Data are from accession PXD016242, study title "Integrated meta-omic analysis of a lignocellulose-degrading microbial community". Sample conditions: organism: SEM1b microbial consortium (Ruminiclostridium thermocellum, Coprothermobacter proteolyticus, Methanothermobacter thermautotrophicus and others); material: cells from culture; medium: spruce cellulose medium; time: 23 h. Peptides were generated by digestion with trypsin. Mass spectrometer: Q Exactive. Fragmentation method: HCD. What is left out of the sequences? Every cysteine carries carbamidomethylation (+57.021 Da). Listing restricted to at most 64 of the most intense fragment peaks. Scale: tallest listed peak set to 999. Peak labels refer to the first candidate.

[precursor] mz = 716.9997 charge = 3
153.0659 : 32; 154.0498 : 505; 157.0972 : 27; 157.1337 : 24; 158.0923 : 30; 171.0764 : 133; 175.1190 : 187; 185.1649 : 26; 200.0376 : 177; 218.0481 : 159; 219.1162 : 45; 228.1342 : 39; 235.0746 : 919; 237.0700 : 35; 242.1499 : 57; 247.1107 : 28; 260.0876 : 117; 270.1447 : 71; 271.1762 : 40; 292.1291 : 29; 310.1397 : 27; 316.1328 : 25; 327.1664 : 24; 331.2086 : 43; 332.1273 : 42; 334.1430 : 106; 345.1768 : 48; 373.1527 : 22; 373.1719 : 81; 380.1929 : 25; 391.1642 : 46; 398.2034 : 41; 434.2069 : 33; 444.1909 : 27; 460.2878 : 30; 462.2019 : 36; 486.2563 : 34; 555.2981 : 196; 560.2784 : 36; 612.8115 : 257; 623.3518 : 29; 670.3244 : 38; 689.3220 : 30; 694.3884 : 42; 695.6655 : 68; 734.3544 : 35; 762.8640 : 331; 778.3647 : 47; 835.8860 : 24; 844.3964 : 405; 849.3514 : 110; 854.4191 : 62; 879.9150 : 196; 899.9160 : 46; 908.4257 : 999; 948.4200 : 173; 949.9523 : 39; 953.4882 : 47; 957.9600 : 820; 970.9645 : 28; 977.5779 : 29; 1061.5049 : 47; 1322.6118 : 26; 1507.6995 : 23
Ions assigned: y_1 (175.1190) | y_4 (460.2878) | y_5 (623.3518) | y_6 (694.3884) | y_7 (854.4191) | y_8 (953.4882) | y_9(2+) (555.2981) | y_10(2+) (612.8115) | y_11(2+) (670.3244) | y_12(2+) (734.3544) | y_13(2+) (762.8640) | y_14(2+) (844.3964) | y_15(2+) (879.9150) | y_16(2+) (908.4257) | y_17(2+) (957.9600) | b_2 (235.0746) | b_3 (334.1430) | b_4 (391.1642) | b_5 (462.2019) | y_1-17 (158.0923) | y_2-17 (271.1762) | y_11-17 (1322.6118) | y_13-17 (1507.6995) | y_14-17(2+) (835.8860) | y_16-17(2+) (899.9160) | b_2-64 (171.0764) | b_3-64 (270.1447) | b_3-18 (316.1328) | b_4-64 (327.1664) | b_4-18 (373.1527) | b_5-64 (398.2034) | b_5-18 (444.1909) | a_5 (434.2069) | precursor-64(3+) (695.6655) | internal VG (157.0972) | internal M[Oxidation]V-28 (219.1162) | internal VGA (228.1342) | internal M[Oxidation]V (247.1107) | internal GAY (292.1291)
Best candidate: SM[Oxidation]VGAYGQDDRVCAYTALR (0.99)
Modifications: oxidation on M2
Elemental formula: C89H141N27O31S2
Matched intensity: 74%
Bond coverage: 15 of 18
Protein match: M18 family aminopeptidase (Cthe_0726, A3DDD2)
Residues: 289-307
Organism: Acetivibrio thermocellus
Precursor neutral mass: 2147.977 Da
Stretches of unproven order: S1-M2, T16-L18